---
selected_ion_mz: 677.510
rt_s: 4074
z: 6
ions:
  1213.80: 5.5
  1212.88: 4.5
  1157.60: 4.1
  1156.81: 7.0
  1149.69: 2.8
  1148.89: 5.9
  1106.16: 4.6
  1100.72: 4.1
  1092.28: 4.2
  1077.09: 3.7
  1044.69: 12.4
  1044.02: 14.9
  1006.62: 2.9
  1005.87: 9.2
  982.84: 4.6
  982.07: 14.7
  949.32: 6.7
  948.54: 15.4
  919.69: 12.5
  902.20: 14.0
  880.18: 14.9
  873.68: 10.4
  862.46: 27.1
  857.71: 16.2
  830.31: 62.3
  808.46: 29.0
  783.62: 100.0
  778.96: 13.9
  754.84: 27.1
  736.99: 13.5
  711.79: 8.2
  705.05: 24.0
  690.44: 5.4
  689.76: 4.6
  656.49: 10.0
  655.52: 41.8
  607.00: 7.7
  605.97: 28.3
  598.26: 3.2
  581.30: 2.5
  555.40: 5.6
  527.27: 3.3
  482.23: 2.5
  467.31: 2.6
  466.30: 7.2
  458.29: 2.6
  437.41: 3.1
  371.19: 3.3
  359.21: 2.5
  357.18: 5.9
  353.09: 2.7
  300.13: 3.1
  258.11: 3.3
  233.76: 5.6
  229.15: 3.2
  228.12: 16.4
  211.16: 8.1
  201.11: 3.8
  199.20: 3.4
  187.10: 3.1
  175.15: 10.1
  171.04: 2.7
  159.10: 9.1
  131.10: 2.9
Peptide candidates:
- VQETSAESVDATSHQLQELRSELLVVTQERDDYKR, firm
Molecular formula: C170H279N51O64 | Matched intensity: 32% | Bond coverage: 15 of 34 | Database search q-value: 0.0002 | Protein: MORC family CW-type zinc finger protein 3 (Morc3, F7BJB9) | Protein's organism: Mus musculus | Neutral mass: 4059.016 Da
Peaks accounted for:
175.15	y1
211.16	b2-NH3
228.12	b2
233.76	y3²⁺
357.18	b3
458.29	b4
466.30	y3
467.31	y3 iso1
527.27	b5-H2O
555.40	y8²⁺
581.30	y4
598.26	b6-H2O
605.97	y9²⁺
655.52	y10²⁺
705.05	y11²⁺
948.54	y23³⁺
982.07	y24³⁺
1005.87	y25³⁺
1044.02	y26³⁺
1213.80	b22²⁺

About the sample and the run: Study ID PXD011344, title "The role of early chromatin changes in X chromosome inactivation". Origin (species): Mus musculus. Sample details: strain: TX1072 female embryonic stem cell line or derived clone; material: embryonic stem cell nuclear extract; extract: anti-FLAG immunoprecipitation, on-bead digest. The digestion used trypsin. Acquisition details: instrument Orbitrap Fusion, fragmentation HCD. Fragments were measured at unit resolution, so match them within 0.5 m/z.